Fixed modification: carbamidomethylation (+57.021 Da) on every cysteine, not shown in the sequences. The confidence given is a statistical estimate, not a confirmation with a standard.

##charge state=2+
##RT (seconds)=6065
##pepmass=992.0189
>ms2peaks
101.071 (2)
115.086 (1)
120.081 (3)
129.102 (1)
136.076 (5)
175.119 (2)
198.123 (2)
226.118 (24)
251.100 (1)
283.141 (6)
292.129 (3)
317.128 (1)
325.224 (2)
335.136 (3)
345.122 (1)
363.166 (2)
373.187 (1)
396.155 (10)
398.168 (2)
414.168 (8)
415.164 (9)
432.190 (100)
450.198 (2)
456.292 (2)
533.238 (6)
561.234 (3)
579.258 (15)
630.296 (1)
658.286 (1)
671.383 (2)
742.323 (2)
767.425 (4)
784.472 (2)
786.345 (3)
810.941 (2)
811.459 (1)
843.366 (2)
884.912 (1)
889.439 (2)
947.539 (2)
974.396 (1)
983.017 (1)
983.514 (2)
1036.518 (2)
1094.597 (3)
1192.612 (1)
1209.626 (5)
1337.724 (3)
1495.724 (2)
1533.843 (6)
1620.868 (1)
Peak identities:
m/z 175.119: y(1) +R
m/z 456.292: y(4) +PIA
m/z 671.383: y(6) +TN
m/z 784.472: y(7) +L
m/z 947.539: y(8) +Y
m/z 1094.597: y(9) +F
m/z 1209.626: y(10) +D
m/z 1337.724: y(11) +K
m/z 1533.843: y(13) +PV
m/z 767.425: y(13)^2
m/z 1620.868: y(14) +S
m/z 810.941: y(14)^2
m/z 292.129: b(3) +SGF
m/z 363.166: b(4) +A
m/z 450.198: b(5) +S
m/z 889.439: b(9)
m/z 1036.518: b(10) +F
m/z 432.190: b(5)-H2O
m/z 983.017: parent-H2O^2
m/z 983.514: parent-NH3^2
m/z 325.224: internal PVK
m/z 120.081: F immonium
m/z 136.076: Y immonium
ID: SGFASPVKDFYLTNPIAR [very high]
PTMs: none
Chemical formula: C92H139N23O26
Monoisotopic mass: 1982.0262 Da
Share of listed intensity explained: 59%
Cleavages seen: 11 of 17
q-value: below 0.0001
Neutral mass: 1982.023 Da

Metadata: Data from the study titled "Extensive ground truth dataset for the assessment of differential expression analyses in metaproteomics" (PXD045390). Proteins were cut into peptides with trypsin. Fragment spectra were generated by HCD and measured on Orbitrap Exploris 480.